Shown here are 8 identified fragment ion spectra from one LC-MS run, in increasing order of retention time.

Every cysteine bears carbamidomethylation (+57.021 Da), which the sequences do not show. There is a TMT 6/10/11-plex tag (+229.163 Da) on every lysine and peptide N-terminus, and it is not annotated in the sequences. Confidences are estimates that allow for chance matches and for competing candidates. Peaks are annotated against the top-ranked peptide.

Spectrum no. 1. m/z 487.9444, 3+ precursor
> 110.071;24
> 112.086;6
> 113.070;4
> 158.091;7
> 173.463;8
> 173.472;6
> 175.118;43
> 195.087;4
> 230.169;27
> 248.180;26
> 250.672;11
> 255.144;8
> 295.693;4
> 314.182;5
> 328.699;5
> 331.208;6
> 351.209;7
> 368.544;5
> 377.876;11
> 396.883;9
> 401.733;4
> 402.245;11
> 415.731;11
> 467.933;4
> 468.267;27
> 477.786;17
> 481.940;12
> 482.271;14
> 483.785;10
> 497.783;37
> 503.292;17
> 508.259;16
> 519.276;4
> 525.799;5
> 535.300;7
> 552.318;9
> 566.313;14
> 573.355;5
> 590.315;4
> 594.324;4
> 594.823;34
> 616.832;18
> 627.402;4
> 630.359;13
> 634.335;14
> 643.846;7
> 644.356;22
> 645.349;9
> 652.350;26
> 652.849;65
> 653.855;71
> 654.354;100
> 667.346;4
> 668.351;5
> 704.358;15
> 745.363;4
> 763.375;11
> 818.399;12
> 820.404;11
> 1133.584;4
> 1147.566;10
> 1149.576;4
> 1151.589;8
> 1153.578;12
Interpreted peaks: 110.07 -> imm H | 112.09 -> imm R-NH3 | 158.09 -> y(1)-NH3 | 175.12 -> y(1) | 230.17 -> cleaved tag | 314.18 -> y(3)-NH3 | 331.21 -> y(3) | 468.27 -> y(4) | 477.79 -> y(6)++ | 481.94 -> p-H2O+++ | 482.27 -> p-NH3+++ | 497.78 -> b(4)++ | 508.26 -> b(2) | 535.30 -> y(7)++ | 566.31 -> b(5)++ | 594.82 -> b(6)++ | 644.36 -> b(7)++
First choice: YDKEHGVR
Est. probability: 0.99

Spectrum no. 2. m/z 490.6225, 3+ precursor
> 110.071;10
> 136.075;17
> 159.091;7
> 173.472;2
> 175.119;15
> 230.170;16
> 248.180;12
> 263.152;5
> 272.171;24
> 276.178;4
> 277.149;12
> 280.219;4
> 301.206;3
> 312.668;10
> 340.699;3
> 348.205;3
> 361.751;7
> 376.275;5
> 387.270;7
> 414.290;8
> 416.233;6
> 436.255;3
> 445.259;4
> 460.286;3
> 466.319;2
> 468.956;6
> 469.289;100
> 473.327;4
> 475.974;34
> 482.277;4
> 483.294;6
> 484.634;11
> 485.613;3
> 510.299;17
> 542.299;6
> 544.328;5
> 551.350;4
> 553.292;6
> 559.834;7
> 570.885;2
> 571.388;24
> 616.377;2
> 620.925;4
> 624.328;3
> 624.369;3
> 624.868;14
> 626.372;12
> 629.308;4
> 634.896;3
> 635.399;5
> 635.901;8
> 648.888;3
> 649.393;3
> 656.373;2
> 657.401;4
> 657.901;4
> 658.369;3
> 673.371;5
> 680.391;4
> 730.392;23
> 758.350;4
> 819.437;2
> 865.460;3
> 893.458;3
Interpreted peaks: 136.08 -> imm Y | 175.12 -> y(1) | 230.17 -> cleaved tag | 387.27 -> y(3) | 469.29 -> p-CH4SO+++ | 542.30 -> b(5)++ | 656.37 -> y(6)-CH4SO | 819.44 -> y(7)-CH4SO
First choice: KYAM(ox)DVIR
Est. probability: 0.90

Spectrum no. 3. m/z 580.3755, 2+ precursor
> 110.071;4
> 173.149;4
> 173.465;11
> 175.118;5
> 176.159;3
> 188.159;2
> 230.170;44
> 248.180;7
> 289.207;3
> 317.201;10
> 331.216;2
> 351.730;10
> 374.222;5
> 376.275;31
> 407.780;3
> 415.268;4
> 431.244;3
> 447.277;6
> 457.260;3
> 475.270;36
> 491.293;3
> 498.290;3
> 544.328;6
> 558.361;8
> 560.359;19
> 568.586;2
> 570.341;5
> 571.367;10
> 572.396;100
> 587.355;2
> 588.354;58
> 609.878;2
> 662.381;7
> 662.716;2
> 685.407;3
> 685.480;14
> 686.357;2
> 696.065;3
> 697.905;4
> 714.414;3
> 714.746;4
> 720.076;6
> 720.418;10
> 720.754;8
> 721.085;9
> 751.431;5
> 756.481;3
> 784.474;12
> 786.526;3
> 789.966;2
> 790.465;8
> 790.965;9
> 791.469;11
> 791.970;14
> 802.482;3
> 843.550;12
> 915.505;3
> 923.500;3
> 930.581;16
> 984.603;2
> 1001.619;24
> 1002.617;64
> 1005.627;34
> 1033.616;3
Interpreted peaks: 230.17 -> cleaved tag | 289.21 -> a(1) | 317.20 -> b(1) | 374.22 -> b(2) | 376.28 -> y(1) | 447.28 -> a(3) | 457.26 -> b(3)-H2O | 475.27 -> b(3) | 560.36 -> a(4) | 570.34 -> b(4)-H2O | 571.37 -> p-H2O++ | 572.40 -> y(3) | 588.35 -> b(4) | 685.41 -> b(5) | 685.48 -> y(4) | 756.48 -> a(6) | 784.47 -> b(6) | 786.53 -> y(5) | 843.55 -> y(6)
First choice: SGTIPVK
Est. probability: 0.99

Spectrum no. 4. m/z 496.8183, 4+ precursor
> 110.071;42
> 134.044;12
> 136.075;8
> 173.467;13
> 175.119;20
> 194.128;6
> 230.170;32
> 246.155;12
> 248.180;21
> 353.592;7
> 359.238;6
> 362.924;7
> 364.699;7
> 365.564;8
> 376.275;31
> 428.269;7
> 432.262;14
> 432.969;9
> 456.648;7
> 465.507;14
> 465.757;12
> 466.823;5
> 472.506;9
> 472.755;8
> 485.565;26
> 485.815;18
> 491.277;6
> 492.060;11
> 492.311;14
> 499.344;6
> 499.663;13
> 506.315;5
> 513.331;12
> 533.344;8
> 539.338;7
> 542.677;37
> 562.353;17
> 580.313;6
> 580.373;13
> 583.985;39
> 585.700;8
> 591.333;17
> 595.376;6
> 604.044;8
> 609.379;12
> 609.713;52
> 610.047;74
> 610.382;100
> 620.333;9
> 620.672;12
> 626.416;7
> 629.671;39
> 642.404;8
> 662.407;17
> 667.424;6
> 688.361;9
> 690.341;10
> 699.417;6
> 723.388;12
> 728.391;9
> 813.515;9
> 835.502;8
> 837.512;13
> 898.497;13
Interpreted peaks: 175.12 -> y(1) | 230.17 -> cleaved tag | 246.16 -> y(2) | 359.24 -> y(3) | 362.92 -> b(4)+++ | 432.97 -> b(6)+++ | 456.65 -> b(7)+++ | 492.31 -> p-H2O++++ | 499.66 -> b(8)+++ | 542.68 -> b(9)+++ | 580.37 -> b(10)+++ | 604.04 -> b(11)+++ | 688.36 -> y(6) | 699.42 -> y(11)++ | 813.52 -> b(9)++ | 898.50 -> y(8)
First choice: KAAKPLAEELAR
Est. probability: 0.99

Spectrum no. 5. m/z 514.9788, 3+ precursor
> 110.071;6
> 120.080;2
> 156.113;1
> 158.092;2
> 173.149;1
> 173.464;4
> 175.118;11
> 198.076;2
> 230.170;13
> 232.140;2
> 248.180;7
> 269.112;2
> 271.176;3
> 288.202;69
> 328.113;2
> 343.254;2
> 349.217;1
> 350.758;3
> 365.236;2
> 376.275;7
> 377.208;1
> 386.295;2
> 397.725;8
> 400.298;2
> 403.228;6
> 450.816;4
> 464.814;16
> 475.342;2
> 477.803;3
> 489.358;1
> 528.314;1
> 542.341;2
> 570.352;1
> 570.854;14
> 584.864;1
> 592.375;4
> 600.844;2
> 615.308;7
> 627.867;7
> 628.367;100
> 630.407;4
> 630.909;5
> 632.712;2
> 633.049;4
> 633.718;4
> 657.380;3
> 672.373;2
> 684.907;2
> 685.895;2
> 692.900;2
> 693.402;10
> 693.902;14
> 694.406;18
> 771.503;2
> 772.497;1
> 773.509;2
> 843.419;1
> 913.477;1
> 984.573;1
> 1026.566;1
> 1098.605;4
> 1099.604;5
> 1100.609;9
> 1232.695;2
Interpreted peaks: 158.09 -> y(1)-NH3 | 175.12 -> y(1) | 230.17 -> cleaved tag | 271.18 -> y(2)-NH3 | 288.20 -> y(2) | 328.11 -> internal PDD | 343.25 -> b(1) | 350.76 -> b(2)++ | 400.30 -> b(3)++ | 403.23 -> y(3) | 464.81 -> b(4)++ | 570.85 -> b(6)++ | 600.84 -> y(8)++ | 615.31 -> y(5) | 628.37 -> b(7)++ | 684.91 -> b(8)++ | 843.42 -> y(7)
First choice: LKVEPDDLR
Est. probability: 0.99

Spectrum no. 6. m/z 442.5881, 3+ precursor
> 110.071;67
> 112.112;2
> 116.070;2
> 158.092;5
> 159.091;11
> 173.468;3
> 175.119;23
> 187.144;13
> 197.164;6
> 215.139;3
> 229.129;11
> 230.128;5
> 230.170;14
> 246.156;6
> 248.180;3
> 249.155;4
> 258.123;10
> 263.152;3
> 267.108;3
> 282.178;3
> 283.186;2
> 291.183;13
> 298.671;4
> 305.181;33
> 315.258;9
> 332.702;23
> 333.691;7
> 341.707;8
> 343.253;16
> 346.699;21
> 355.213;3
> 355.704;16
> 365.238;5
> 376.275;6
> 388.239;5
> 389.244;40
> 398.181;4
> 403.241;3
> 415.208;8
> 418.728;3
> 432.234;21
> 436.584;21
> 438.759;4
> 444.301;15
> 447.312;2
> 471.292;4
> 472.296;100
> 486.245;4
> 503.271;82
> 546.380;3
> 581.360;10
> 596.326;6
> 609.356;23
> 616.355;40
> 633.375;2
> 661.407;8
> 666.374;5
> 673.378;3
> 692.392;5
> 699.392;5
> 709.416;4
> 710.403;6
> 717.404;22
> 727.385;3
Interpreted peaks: 110.07 -> imm H | 158.09 -> y(1)-NH3 | 159.09 -> imm W | 175.12 -> y(1) | 187.14 -> internal TI-CO | 215.14 -> internal TI | 229.13 -> y(2)-NH3 | 230.13 -> internal AW-CO | 230.17 -> cleaved tag | 246.16 -> y(2) | 258.12 -> internal AW | 267.11 -> internal EH | 305.18 -> b(3)++ | 315.26 -> a(1) | 343.25 -> b(1) | 346.70 -> b(4)-H2O++ | 355.70 -> b(4)++ | 403.24 -> b(5)-H2O++ | 415.21 -> y(3)-NH3 | 418.73 -> y(7)-H2O++ | 432.23 -> y(3) | 436.58 -> p-H2O+++ | 438.76 -> b(6)-H2O++ | 444.30 -> a(2) | 472.30 -> b(2) | 486.25 -> y(4)-NH3 | 503.27 -> y(4) | 581.36 -> a(3) | 609.36 -> b(3) | 616.36 -> y(5) | 692.39 -> b(4)-H2O | 699.39 -> y(6)-H2O | 710.40 -> b(4) | 717.40 -> y(6)
First choice: IEHTIAWAR
Est. probability: 0.99

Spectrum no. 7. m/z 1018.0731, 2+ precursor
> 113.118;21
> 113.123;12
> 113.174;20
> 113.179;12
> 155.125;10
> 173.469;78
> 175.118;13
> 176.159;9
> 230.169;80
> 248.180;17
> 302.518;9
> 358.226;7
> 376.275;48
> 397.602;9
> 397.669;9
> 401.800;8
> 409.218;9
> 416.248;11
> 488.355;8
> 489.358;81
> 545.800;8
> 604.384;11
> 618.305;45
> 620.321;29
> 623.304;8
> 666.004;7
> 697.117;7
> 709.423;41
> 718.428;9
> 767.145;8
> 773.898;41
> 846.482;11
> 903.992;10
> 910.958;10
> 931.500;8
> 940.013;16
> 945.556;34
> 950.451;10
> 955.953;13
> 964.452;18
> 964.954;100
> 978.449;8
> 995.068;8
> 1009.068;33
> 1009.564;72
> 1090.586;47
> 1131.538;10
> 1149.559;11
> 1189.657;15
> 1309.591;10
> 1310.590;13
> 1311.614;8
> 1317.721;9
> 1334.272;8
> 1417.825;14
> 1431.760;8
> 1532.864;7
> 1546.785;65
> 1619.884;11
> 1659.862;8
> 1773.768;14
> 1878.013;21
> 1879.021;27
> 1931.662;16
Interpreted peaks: 230.17 -> cleaved tag | 376.28 -> y(1) | 416.25 -> b(1) | 489.36 -> y(2) | 545.80 -> b(5)++ | 604.38 -> y(3) | 618.31 -> b(3) | 709.42 -> y(8)++ | 718.43 -> y(4) | 773.90 -> b(9)++ | 846.48 -> y(5) | 945.56 -> y(6) | 1009.07 -> p-H2O++ | 1009.56 -> p-NH3++ | 1090.59 -> b(5) | 1189.66 -> b(6) | 1317.72 -> b(7) | 1417.83 -> y(8) | 1431.76 -> b(8) | 1532.86 -> y(9) | 1546.79 -> b(9) | 1619.88 -> y(10) | 1659.86 -> b(10)
First choice: WSDKDVQNDIK
Est. probability: 0.99

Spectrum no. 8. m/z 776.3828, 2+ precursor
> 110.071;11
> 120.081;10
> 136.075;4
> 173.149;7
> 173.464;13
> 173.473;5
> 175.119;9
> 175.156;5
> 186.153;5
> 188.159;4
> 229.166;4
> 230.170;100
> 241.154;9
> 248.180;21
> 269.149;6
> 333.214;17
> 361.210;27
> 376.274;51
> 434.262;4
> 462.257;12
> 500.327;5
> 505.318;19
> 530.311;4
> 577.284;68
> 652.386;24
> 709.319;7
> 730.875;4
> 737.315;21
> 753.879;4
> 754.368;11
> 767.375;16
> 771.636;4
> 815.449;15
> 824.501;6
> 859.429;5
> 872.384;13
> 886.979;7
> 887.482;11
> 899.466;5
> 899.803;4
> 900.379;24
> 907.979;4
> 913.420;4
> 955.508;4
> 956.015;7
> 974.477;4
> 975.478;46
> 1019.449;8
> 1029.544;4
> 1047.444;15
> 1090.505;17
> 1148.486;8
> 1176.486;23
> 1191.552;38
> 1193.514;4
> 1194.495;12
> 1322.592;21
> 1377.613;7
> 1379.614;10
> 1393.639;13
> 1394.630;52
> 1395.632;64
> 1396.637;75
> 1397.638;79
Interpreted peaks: 120.08 -> imm F | 136.08 -> imm Y | 230.17 -> cleaved tag | 333.21 -> a(1) | 361.21 -> b(1) | 376.27 -> y(1) | 434.26 -> a(2) | 462.26 -> b(2) | 505.32 -> y(2) | 577.28 -> b(3) | 652.39 -> y(3) | 709.32 -> a(4) | 737.32 -> b(4) | 767.38 -> p-H2O++ | 815.45 -> y(4) | 872.38 -> a(5) | 900.38 -> b(5) | 975.48 -> y(5) | 1019.45 -> a(6) | 1047.44 -> b(6) | 1090.51 -> y(6) | 1148.49 -> a(7) | 1176.49 -> b(7) | 1191.55 -> y(7)
First choice: MTDCYFEK
Est. probability: 0.99

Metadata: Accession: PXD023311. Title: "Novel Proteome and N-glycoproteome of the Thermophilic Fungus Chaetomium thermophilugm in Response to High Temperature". Biological source: Thermochaetoides thermophila. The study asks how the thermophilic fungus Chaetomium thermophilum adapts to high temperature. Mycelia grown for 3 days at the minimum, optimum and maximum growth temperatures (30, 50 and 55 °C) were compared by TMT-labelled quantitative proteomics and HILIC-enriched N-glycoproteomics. Conditions of this sample: strain: CGMCC 3.17990; material: mycelium; medium: CCM medium; time: 3 days growth; temperature: 30, 50 and 55 °C mixed in one TMT set; fraction: 16. Digest: trypsin. Acquisition details: instrument Q Exactive Plus, fragmentation HCD.